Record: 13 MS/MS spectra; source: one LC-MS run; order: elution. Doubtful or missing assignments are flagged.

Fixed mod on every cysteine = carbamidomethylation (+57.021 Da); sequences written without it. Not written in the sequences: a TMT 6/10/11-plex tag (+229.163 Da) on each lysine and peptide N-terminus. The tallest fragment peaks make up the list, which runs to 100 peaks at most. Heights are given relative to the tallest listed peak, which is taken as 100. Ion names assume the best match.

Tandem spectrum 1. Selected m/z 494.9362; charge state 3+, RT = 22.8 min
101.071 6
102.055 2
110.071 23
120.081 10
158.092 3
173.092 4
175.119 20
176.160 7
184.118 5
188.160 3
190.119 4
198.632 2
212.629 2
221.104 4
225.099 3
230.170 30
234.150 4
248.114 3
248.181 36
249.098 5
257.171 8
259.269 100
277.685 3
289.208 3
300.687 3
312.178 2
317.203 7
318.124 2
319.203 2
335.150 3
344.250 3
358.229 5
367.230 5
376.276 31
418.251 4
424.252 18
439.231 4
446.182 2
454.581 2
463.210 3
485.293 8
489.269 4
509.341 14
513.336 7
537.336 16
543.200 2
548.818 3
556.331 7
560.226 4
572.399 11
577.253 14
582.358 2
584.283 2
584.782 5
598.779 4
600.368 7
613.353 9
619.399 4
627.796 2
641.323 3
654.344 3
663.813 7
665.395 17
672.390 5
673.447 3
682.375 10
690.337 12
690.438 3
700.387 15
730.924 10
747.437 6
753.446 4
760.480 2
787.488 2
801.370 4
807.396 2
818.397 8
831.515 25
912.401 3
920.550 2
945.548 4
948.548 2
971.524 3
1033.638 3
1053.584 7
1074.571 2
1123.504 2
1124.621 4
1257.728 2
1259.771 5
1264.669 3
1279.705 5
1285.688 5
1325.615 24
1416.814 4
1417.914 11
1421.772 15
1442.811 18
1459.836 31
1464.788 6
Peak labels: y1 +R at 175.119; y2 +C at 335.150; y3 +Q at 463.210; y4 +N at 577.253; y5 +L at 690.337; y6 +Q at 818.397; b1 +H at 367.230; b1²⁺ at 184.118; b2 +G at 424.252; b2²⁺ at 212.629; b3 +L at 537.336; b4 +Q at 665.395; y1-NH3 at 158.092; y2-NH3 at 318.124; y3-NH3 at 446.182; y4-NH3 at 560.226; y6-NH3 at 801.370; a3 at 509.341; Imm-Q at 101.071; Imm-H at 110.071; tag ion at 230.170
Putative peptide: HGLQQLNQCR
Certainty: 0.90
Formula: C58[13C]4H104N21[15N]O18S; Measured neutral mass: 1481.787 Da; Residues whose order the peaks leave open: none

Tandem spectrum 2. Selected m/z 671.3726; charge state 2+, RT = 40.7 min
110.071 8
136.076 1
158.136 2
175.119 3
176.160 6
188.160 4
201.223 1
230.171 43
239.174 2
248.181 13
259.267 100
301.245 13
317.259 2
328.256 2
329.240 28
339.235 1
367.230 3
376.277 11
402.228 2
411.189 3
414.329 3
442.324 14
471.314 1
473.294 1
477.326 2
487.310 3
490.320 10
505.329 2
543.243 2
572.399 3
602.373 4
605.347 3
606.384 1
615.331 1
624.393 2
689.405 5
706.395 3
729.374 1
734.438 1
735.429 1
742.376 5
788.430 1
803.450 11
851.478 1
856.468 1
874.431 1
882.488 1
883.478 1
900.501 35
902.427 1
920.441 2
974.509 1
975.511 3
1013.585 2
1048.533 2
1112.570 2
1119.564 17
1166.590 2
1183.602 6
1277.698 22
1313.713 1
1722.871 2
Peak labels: y1 +R at 175.119; y7 at 788.430; y8 +W at 974.509; b1 +H at 367.230; b5 at 851.478; a1 at 339.235; Imm-H at 110.071; tag ion at 230.171; y8 iso1 at 975.511
Putative peptide: HWGLQVSER as its M+1 isotope
Certainty: 0.45
Measured neutral mass: 1340.731 Da (M+1 peak)

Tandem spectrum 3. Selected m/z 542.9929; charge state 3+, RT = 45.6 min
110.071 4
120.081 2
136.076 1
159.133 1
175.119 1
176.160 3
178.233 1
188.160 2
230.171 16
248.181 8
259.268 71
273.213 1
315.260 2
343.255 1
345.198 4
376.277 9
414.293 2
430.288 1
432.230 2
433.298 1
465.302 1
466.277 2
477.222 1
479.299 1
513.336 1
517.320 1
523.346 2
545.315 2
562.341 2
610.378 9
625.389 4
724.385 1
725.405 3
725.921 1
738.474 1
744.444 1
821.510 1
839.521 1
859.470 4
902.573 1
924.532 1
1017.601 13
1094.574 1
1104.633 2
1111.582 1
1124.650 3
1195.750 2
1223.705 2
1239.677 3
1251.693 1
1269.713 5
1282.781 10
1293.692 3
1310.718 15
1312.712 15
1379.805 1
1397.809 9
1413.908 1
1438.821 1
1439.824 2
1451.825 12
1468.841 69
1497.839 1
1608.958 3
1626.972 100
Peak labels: y1 +K at 376.277; y2 +F at 523.346; y3 +S at 610.378; y4 +D at 725.405; y6 +IK at 1195.750; y7 +S at 1282.781; b1 +N[Deamidated] at 345.198; b2 +S at 432.230; b3 +I at 545.315; b4 +K at 902.573; b5 +D at 1017.601; b6 +S at 1104.633; b7 +F at 1251.693; a3 at 517.320; a7 at 1223.705; precursor at 1626.972; Imm-F at 120.081; tag ion at 230.171
Putative peptide: N[Deamidated]SIKDSFK
Certainty: 0.90
Formula: C65[13C]12H126N13[15N]3O21; Measured neutral mass: 1625.957 Da; Residues whose order the peaks leave open: none

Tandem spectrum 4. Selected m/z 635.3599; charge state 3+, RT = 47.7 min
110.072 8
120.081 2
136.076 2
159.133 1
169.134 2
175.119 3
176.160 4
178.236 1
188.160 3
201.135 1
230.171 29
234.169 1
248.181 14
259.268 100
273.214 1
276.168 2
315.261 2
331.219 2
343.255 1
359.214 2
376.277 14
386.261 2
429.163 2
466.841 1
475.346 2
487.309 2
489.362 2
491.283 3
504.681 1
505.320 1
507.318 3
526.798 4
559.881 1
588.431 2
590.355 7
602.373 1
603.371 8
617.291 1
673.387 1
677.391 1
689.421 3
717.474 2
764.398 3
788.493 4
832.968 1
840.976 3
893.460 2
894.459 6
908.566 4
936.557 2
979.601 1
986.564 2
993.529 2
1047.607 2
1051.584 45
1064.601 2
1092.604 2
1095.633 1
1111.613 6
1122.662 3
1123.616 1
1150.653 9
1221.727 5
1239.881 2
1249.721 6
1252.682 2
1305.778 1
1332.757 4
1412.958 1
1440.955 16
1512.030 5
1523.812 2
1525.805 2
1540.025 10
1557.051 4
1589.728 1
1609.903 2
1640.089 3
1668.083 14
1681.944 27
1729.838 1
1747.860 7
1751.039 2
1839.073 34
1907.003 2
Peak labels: y1 +K at 376.277; y2 +M at 507.318; b1 +E at 359.214; b4 +KGY at 936.557; b5 +D at 1051.584; b6 +V at 1150.653; b7 +V at 1249.721; b9²⁺ +M[Oxidation]M at 764.398; y3-CH4SO at 590.355; y4-CH4SO at 689.421; y5-CH4SO at 788.493; b8-CH4SO at 1332.757; a1 at 331.219; a4 at 908.566; a6 at 1122.662; a7 at 1221.727; Imm-Y at 136.076; tag ion at 230.171
Putative peptide: EKGYDVVM[Oxidation]MK as its M+1 isotope
Certainty: 0.95
Formula: C76[13C]12H146N15[15N]3O23S2; Measured neutral mass: 1903.058 Da (M+1 peak); Residues whose order the peaks leave open: K2-Y4

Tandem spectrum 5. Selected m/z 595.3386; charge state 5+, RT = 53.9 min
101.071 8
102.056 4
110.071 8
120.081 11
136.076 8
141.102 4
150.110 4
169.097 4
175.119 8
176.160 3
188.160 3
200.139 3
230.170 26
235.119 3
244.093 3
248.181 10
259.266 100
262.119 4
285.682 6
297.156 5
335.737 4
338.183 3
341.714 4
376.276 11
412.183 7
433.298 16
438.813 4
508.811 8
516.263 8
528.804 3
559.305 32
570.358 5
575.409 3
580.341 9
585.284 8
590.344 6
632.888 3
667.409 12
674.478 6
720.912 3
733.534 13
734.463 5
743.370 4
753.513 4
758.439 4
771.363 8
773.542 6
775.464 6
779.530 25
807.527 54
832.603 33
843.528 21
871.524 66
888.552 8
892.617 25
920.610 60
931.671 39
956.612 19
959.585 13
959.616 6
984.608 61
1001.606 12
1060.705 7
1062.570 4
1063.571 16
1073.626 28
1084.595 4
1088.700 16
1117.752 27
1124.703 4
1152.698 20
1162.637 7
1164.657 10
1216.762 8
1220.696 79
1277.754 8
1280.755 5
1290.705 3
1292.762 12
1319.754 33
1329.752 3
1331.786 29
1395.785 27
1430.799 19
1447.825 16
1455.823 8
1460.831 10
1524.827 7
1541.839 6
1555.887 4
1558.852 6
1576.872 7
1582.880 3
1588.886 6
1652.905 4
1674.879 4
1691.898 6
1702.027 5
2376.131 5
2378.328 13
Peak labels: y1 +R at 175.119; y4 +KNE at 775.464; y5 +I at 888.552; y6 +A at 959.585; y7 +N at 1073.626; y8 +F at 1220.696; y9 +V at 1319.754; y10 +Q at 1447.825; y11 +E at 1576.872; y12 +D at 1691.898; b2 +M[Oxidation]K at 734.463; b3 +H at 871.524; b4 +L at 984.608; b6 +PA at 1152.698; b7 +Q at 1280.755; b8 +D at 1395.785; b9 +E at 1524.827; y4-NH3 at 758.439; y7-NH3²⁺ at 528.804; y10-NH3 at 1430.799; y11-H2O at 1558.852; y12-NH3 at 1674.879; b3-CH4SO at 807.527; b4-CH4SO at 920.610; b6-CH4SO at 1088.700; b7-CH4SO at 1216.762; b8-CH4SO at 1331.786; b9-CH4SO at 1460.831; b10-CH4SO at 1588.886; a3 at 843.528; a4 at 956.612; a6 at 1124.703; int. PAQ at 297.156; int. PAQD at 412.183; Imm-Q at 101.071; Imm-E at 102.056; Imm-H at 110.071; Imm-F at 120.081; tag ion at 230.170
Putative peptide: M[Oxidation]KHLPAQDEQVFNAIKNER as its M+1 isotope
Certainty: 0.90
Formula: C122[13C]12H218N33[15N]3O37S; Measured neutral mass: 2971.657 Da (M+1 peak); Residues whose order the peaks leave open: M1-K2, P5-A6, K16-E18

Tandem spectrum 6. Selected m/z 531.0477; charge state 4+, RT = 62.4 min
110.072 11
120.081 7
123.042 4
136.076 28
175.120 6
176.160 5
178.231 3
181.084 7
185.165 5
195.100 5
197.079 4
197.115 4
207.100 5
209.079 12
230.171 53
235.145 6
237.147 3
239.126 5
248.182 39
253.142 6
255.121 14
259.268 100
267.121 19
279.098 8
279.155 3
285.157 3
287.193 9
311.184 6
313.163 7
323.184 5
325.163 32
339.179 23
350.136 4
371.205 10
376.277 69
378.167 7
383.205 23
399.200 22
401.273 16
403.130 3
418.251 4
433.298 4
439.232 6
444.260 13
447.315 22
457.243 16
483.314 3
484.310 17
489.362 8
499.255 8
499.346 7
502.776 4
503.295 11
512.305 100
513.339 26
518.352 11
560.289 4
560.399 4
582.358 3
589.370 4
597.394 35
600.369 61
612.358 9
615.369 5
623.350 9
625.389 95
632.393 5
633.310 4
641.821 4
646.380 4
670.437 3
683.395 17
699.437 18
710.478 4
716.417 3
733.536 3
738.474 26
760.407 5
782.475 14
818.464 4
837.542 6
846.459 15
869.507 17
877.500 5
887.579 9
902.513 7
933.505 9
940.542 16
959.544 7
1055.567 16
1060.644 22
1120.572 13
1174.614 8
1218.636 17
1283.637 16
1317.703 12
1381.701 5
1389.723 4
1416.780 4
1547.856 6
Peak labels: y1 +K at 376.277; y2 +H at 513.339; y3 +S at 600.369; y4 +V at 699.437; y6 +SM[Oxidation] at 933.505; y7²⁺ +A at 502.776; y8²⁺ +D at 560.289; y9²⁺ +Y at 641.821; y10 +V at 1381.701; b1 +G at 287.193; b3 +PQ at 512.305; b4 +I at 625.389; b5 +I at 738.474; b6 +V at 837.542; y3-H2O at 582.358; y5-CH4SO at 782.475; y6-CH4SO at 869.507; y7-CH4SO at 940.542; y8-CH4SO at 1055.567; y9-CH4SO at 1218.636; y9-NH3²⁺ at 633.310; y10-CH4SO at 1317.703; a3 at 484.310; a4 at 597.394; a5 at 710.478; int. YDA at 350.136; int. VYD at 378.167; Imm-H at 110.072; Imm-Y at 136.076; tag ion at 230.171
Putative peptide: GPQIIVYDASM[Oxidation]VSHK as its M+2 isotope
Certainty: 0.99
Formula: C89[13C]8H157N21[15N]2O27S; Measured neutral mass: 2120.162 Da (M+2 peak); Residues whose order the peaks leave open: P2-Q3, S10-M11

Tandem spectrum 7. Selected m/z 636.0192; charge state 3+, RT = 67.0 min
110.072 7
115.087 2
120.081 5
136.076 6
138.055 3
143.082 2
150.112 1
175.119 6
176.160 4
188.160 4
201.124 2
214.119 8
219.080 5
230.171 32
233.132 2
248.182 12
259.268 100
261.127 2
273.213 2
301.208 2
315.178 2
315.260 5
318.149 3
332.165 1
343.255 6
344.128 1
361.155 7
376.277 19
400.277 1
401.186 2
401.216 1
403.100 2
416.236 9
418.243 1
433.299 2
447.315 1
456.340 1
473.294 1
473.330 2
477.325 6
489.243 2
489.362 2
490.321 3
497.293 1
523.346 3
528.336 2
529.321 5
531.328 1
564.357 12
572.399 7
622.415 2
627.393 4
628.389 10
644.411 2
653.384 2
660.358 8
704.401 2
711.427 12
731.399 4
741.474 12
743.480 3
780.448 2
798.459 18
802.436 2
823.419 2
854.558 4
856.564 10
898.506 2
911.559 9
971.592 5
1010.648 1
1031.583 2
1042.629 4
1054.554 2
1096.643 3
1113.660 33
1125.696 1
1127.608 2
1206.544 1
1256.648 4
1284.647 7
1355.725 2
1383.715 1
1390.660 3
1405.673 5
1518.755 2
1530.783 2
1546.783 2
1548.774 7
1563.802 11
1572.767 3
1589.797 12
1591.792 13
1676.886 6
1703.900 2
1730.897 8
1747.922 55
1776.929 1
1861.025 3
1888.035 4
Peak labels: y1 +K at 376.277; y2 +F at 523.346; y3 +V at 622.415; y11 at 1563.802; b1 +I at 343.255; b2 +G at 400.277; b3 +Q at 528.336; b9 at 1284.647; b10 +V at 1383.715; b11 +F at 1530.783; y11-NH3 at 1546.783; a1 at 315.260; a9 at 1256.648; a10 at 1355.725; Imm-F at 120.081; Imm-Y at 136.076; tag ion at 230.171
Putative peptide: IGQYNVQTEVFK, carrying a sodium ion in place of a proton (+21.982 Da) at an undetermined site
Certainty: 0.40
Measured neutral mass: 1905.036 Da

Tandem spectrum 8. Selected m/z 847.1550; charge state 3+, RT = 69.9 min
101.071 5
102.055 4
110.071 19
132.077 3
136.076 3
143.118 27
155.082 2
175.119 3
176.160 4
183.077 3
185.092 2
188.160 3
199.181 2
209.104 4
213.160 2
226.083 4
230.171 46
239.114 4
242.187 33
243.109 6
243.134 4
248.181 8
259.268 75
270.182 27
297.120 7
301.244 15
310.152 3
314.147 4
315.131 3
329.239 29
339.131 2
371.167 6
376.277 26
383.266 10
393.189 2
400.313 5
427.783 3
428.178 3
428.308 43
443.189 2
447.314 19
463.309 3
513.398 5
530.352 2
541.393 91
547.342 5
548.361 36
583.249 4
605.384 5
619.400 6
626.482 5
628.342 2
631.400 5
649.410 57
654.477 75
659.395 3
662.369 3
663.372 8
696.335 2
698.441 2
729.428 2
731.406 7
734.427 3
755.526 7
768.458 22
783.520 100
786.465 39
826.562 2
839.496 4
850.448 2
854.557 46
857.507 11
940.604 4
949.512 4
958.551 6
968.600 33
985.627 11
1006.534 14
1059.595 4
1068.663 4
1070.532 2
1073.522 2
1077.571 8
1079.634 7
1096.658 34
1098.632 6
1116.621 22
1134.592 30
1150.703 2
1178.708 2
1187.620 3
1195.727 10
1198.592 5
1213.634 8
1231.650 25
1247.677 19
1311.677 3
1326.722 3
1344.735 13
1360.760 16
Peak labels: y1 +K at 376.277; y2 +A at 447.314; y3 +T at 548.361; y4 +T at 649.410; y5 +H at 786.465; y6 +A at 857.507; y7 +T at 958.551; y8 +T at 1059.595; y9 +G at 1116.621; y10 +N[Deamidated] at 1231.650; y11 +L at 1344.735; b1 +V at 329.239; b2 +V at 428.308; b3 +L at 541.393; b4 +I at 654.477; b5 +E at 783.520; b6 +A at 854.557; b7 +N at 968.600; b8 +Q at 1096.658; b9 +V at 1195.727; y3-H2O at 530.352; y4-H2O at 631.400; y5-H2O at 768.458; y6-H2O at 839.496; y10-H2O at 1213.634; y11-H2O at 1326.722; b8-NH3 at 1079.634; b9-NH3 at 1178.708; a1 at 301.244; a2 at 400.313; a3 at 513.398; a4 at 626.482; a5 at 755.526; a6 at 826.562; a7 at 940.604; a8 at 1068.663; int. AH at 209.104; int. VL at 213.160; int. HT at 239.114; int. NQ at 243.109; int. IE at 243.134; int. EAN-H2O at 297.120; int. TAH at 310.152; int. ANQ at 314.147; int. EAN at 315.131; int. EANQ at 443.189; Imm-Q at 101.071; Imm-E at 102.055; Imm-H at 110.071; tag ion at 230.171
Putative peptide: VVLIEANQVLN[Deamidated]GTTAHTTAK
Certainty: 0.90
Formula: C106[13C]8H193N27[15N]2O35; Measured neutral mass: 2538.443 Da; Residues whose order the peaks leave open: none

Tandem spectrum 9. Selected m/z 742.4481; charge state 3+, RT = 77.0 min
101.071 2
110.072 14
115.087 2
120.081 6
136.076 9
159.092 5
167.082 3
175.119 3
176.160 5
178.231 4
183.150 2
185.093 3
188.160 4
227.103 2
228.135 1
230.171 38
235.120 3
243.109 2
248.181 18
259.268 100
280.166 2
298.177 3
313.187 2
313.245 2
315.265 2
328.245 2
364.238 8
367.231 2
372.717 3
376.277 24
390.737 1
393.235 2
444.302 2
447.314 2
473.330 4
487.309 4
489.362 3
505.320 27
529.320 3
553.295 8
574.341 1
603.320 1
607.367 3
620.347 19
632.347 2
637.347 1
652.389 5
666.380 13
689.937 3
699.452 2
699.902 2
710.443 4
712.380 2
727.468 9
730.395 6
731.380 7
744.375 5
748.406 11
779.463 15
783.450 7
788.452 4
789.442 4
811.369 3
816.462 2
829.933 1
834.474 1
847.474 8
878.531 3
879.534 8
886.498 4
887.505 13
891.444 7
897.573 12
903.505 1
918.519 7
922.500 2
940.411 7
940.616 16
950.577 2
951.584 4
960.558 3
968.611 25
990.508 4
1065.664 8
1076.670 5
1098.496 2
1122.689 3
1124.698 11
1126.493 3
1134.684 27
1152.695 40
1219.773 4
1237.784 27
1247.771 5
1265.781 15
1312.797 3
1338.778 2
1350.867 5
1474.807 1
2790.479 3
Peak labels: y1 +K at 376.277; y2 +E at 505.320; y3 +N[Deamidated] at 620.347; y4 +Q at 748.406; y5 +V at 847.474; y6 +I at 960.558; b4 at 727.468; b4²⁺ at 364.238; b6 +LG at 897.573; b7 +A at 968.611; b8 +P at 1065.664; b9 +S at 1152.695; b10 +I at 1265.781; b11²⁺ +I at 689.937; y2-H2O at 487.309; y3-NH3 at 603.320; y4-H2O at 730.395; y4-NH3 at 731.380; b4-NH3 at 710.443; b7-NH3 at 951.584; b9-H2O at 1134.684; b10-H2O at 1247.771; a7 at 940.616; a9 at 1124.698; a10 at 1237.784; int. PSI-H2O at 280.166; int. PSI at 298.177; Imm-Q at 101.071; tag ion at 230.171
Putative peptide: RLLDLGAPSIIVQN[Deamidated]EK
Certainty: 0.99
Formula: C94[13C]8H175N23[15N]2O29; Measured neutral mass: 2224.322 Da; Residues whose order the peaks leave open: R1-D4, L5-G6

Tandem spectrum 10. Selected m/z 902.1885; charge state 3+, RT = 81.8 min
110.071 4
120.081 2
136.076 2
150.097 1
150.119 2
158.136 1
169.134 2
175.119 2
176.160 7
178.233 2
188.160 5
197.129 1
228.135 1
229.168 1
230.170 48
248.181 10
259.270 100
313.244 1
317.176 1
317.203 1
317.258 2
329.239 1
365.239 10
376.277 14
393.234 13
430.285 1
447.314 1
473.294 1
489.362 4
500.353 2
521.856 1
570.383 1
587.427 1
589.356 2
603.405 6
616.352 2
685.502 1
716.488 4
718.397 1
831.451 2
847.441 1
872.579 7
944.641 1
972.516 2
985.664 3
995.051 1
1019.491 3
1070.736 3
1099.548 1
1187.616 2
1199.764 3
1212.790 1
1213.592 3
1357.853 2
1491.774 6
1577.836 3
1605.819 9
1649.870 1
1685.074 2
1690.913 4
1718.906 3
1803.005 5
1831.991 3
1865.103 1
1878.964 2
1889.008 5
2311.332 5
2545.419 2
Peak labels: y1 +K at 376.277; y2 +I at 489.362; y3 +N at 603.405; y4 +I at 716.488; y6 +GV at 872.579; y7 +I at 985.664; y9 +NI at 1212.790; y11 +KD at 1685.074; y17 at 2311.332; b1 +Y at 393.234; b3 +PV at 589.356; b4 +E at 718.397; b5 +E at 847.441; b7 +GD at 1019.491; b9 +KD at 1491.774; b10 +N at 1605.819; b11 +I at 1718.906; b12 +I at 1831.991; b13 +G at 1889.008; a1 at 365.239; a11 at 1690.913; Imm-Y at 136.076; tag ion at 230.170
Putative peptide: YPVEEGDKDNIIGVINIK as its M+1 isotope
Certainty: 0.99
Formula: C114[13C]12H206N25[15N]3O36; Measured neutral mass: 2703.544 Da (M+1 peak); Residues whose order the peaks leave open: P2-V3, G6-D7, K8-D9

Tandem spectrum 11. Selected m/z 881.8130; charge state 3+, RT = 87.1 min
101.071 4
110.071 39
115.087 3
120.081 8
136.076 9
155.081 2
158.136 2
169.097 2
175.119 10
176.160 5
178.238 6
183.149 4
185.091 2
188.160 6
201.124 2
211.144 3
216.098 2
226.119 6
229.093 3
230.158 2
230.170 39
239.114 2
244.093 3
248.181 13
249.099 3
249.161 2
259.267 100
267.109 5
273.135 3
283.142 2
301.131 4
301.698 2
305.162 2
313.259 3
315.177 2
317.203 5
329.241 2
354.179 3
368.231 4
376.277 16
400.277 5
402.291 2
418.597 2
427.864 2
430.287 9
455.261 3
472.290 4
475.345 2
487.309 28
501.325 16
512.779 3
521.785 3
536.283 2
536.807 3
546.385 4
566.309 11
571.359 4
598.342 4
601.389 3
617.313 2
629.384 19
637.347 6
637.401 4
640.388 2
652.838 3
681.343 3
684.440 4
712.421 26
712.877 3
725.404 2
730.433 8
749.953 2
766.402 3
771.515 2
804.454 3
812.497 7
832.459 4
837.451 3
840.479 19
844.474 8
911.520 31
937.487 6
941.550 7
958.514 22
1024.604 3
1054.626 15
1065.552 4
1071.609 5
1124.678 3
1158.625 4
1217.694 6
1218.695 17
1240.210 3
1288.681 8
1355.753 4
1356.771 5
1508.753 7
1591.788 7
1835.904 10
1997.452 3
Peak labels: y1 +R at 175.119; y4 +SPL at 472.290; y5 +V at 571.359; y6 +L at 684.440; y7 +Q at 812.497; y8 +E at 941.550; y9 +L at 1054.626; y10 +Y at 1217.694; b1 +S at 317.203; b2 +I at 430.287; b3 +A at 501.325; b4 +Q at 629.384; b5 +T at 730.433; b6 +N at 844.474; b7 +N at 958.514; b8 +L at 1071.609; b9 +S at 1158.625; b11²⁺ +EH at 712.877; y3-NH3 at 368.231; y4-NH3 at 455.261; b5-H2O at 712.421; a2 at 402.291; a4 at 601.389; Imm-Q at 101.071; Imm-H at 110.071; Imm-Y at 136.076; tag ion at 230.170; y10 iso1 at 1218.695
Putative peptide: SIAQTNNLSEHYLEQLVSPLR as its M+2 isotope
Certainty: 0.99
Formula: C113[13C]4H190N31[15N]O37; Measured neutral mass: 2642.417 Da (M+2 peak); Residues whose order the peaks leave open: E10-H11, S18-L20

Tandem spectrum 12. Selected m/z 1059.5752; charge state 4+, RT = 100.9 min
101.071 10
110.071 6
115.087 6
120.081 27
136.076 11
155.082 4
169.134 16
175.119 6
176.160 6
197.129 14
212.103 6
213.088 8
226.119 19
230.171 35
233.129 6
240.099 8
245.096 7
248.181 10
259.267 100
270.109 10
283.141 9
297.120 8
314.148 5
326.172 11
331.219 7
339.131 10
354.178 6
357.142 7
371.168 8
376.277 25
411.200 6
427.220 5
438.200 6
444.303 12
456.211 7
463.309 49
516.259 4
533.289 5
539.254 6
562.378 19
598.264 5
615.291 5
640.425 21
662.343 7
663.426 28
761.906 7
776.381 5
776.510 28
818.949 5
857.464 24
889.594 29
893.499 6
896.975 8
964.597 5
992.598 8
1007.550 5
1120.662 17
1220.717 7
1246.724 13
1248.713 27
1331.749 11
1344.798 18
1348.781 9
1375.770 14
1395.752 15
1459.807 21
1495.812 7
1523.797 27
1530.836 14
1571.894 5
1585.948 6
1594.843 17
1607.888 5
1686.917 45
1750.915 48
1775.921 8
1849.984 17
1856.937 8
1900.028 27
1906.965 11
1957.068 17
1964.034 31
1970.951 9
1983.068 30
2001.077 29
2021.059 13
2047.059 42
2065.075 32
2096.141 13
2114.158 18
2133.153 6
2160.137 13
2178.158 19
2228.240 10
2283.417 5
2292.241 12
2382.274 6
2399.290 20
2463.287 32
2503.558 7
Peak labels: y1 +K at 376.277; y2 +S at 463.309; y3 +V at 562.378; y4 +T at 663.426; y5 +L at 776.510; y6 +I at 889.594; y11 at 1344.798; b1 +T at 331.219; b4 +AME at 662.343; b5 +N at 776.381; b7 +LK at 1246.724; b8 +E at 1375.770; b9²⁺ +M[Oxidation] at 761.906; b11 +ID at 1750.915; b12 +V at 1849.984; b13 +N at 1964.034; b14 +T at 2065.075; b15 +I at 2178.158; b18 +IGD at 2463.287; b10-CH4SO at 1571.894; b11-CH4SO at 1686.917; b13-CH4SO at 1900.028; b14-CH4SO at 2001.077; b14-H2O at 2047.059; b15-CH4SO at 2114.158; b15-H2O at 2160.137; b18-CH4SO at 2399.290; int. GDP at 270.109; int. PVE at 326.172; int. PDGS at 357.142; int. PVET at 427.220; int. PDGSV at 456.211; tag ion at 230.171
Putative peptide: TAMENLKEM[Oxidation]IDVNTIIGDPVETPDGSVILTVSK as its M+2 isotope
Certainty: 0.99
Formula: C176[13C]12H317N40[15N]3O61S2; Measured neutral mass: 4234.272 Da (M+2 peak); Residues whose order the peaks leave open: A2-E4, L6-K7, I10-D11, I16-D18, P19-T22, P23-V27

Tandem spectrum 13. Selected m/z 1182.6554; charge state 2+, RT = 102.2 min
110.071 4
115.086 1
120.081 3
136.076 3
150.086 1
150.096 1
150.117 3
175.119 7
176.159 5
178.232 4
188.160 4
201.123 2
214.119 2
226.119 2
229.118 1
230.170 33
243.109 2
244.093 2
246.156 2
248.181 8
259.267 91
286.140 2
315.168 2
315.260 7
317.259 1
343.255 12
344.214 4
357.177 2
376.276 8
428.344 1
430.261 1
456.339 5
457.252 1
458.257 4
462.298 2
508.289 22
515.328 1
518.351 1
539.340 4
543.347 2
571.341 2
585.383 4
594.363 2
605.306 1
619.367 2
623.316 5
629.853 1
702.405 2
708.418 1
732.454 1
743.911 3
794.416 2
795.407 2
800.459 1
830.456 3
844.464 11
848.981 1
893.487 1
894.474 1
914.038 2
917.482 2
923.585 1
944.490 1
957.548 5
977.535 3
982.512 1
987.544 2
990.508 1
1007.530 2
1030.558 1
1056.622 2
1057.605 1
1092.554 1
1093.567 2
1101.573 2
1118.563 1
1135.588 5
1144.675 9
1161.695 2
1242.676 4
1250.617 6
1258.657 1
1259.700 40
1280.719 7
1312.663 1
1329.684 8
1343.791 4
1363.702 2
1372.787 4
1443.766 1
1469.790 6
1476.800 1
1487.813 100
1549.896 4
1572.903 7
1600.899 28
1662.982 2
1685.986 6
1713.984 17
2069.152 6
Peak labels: y1 +K at 376.276; y2 +Y at 539.340; y3 +Y at 702.405; y5 +GA at 830.456; y6 +F at 977.535; y7 +D at 1092.554; b1 +L at 343.255; b2 +I at 456.339; b3 +E at 585.383; b6 +SGD at 844.464; b7 +L at 957.548; b8 +V at 1056.622; a1 at 315.260; a2 at 428.344; Imm-F at 120.081; Imm-Y at 136.076; tag ion at 230.170; y7 iso1 at 1093.567
Putative peptide: LIESGDLVTLDFGAYYK as its M+2 isotope
Certainty: 0.90
Formula: C105[13C]8H174N20[15N]2O32; Measured neutral mass: 2363.296 Da (M+2 peak); Residues whose order the peaks leave open: S4-D6, T9-L10, G13-A14

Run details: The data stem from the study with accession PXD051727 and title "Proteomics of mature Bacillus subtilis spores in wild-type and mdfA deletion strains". Organism of origin: Bacillus subtilis PY79. The sample: strain: PY79; material: mature spores; extract: high pH reversed-phase peptide fraction; fraction: 5. Digest: trypsin. MS used: Orbitrap Fusion.